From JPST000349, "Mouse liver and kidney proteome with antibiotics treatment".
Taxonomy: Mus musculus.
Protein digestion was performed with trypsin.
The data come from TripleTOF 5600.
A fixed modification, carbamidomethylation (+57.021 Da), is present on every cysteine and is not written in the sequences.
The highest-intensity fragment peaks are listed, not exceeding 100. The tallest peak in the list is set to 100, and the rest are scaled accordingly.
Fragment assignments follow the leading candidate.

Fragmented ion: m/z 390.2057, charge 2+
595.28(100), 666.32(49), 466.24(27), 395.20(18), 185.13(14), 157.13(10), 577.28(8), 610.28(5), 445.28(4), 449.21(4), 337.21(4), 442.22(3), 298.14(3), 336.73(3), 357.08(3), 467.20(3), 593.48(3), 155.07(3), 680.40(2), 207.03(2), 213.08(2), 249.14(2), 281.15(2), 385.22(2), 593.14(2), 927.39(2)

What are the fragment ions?
y3: 395.20
y4: 466.24
y5: 595.28
y6: 666.32
b2: 185.13
y4-NH3: 449.21

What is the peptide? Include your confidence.
LAEAGYR
Reliability: near certain, 99%

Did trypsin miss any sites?
Missed cleavages: none.